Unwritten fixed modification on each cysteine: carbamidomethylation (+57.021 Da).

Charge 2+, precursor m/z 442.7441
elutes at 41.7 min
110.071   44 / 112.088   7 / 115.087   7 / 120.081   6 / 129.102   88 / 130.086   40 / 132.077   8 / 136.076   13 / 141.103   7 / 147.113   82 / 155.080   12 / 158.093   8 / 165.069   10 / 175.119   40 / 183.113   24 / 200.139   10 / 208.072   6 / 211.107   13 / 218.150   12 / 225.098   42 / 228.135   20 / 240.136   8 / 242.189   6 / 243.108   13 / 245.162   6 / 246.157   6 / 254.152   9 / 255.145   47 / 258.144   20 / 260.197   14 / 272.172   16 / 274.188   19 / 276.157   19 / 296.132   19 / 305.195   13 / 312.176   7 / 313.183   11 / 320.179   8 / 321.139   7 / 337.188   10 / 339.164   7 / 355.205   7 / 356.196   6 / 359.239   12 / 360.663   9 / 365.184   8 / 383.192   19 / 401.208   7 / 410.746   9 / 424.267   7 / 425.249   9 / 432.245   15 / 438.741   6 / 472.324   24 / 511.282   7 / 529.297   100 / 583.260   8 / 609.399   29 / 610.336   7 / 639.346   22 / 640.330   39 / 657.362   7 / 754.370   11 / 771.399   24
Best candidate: LNQPGVEK [very strong, 99%]
Theoretical neutral mass: 883.4763 Da | Bonds covered: 6 of 7 | Source protein: Cordon-bleu protein-like 1 (Cobll1, Q3UMF0) | Location: 673-680 | Precursor neutral mass: 883.474 Da | Residues whose order the peaks leave open: G5-V6
Peak identities:
147.113 → y1 +K
276.157 → y2 +E
432.245 → y4 +GV
529.297 → y5 +P
657.362 → y6 +Q
771.399 → y7 +N
228.135 → b2 +LN
356.196 → b3 +Q
129.102 → y1-H2O
130.086 → y1-NH3
258.144 → y2-H2O
511.282 → y5-H2O
639.346 → y6-H2O
640.330 → y6-NH3
320.179 → y6-H2O 2+
754.370 → y7-NH3
211.107 → b2-NH3
339.164 → b3-NH3
200.139 → a2
254.152 → internal PGV
383.192 → internal PGVE

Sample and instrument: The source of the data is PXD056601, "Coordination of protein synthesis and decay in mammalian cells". Organism of origin: Mus musculus. The sample was digested using trypsin. MS2 spectra: HCD, acquired on Orbitrap Exploris 480.